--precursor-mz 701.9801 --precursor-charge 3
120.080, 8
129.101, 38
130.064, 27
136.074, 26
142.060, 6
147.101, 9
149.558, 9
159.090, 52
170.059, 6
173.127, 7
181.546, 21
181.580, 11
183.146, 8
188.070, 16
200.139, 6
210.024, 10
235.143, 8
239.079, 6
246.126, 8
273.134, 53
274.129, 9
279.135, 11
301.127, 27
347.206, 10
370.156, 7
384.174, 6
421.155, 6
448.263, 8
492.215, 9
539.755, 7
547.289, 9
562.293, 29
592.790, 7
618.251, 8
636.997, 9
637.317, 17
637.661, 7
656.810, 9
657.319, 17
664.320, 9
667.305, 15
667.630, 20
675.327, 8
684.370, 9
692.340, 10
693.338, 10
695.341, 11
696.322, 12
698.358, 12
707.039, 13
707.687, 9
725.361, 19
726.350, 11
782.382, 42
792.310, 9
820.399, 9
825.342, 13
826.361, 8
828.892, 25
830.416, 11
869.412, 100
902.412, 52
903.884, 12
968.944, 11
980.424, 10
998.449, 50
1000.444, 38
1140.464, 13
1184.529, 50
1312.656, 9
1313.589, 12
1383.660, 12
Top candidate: NWM[Oxidation]C[Carbamidomethyl]LAKWESGYNTRAT [very high]
Modifications: oxidation on M3 and carbamidomethylation on C4
Elemental formula: C91H134N26O28S2
Precursor error: -5.6 ppm
Matched intensity: 50%
Bond coverage: 11 of 16
Source protein: Lysozyme C (LYZ, P61626)
Order taken from the database: N1-W2, C4-L5, N13-T14, R15-T17
Peak labels:
y_8+: 869.412
a_2+: 273.134
y_15++: 902.412
imm(W): 159.090
y_10+: 1184.529
y_9+: 998.449
y_7+: 782.382
y_5+: 562.293
b_2+: 301.127
imm(Y): 136.074
y_14++: 828.892
y_6+: 725.361
y_12+: 1383.660
y_3+: 347.206
y_9-H2O+: 980.424
y_12++: 692.340
b_6+: 792.310
y_11++: 656.810
int M[Oxidation]C[Carbamidomethyl]L: 421.155
int AK: 200.139

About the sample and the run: Species sampled: Homo sapiens. Sample conditions: material: tear fluid; extract: endogenous peptides (10 kDa filtrate). These peptides were analyzed without prior protease digestion. Spectra were recorded on Orbitrap Eclipse using HCD fragmentation.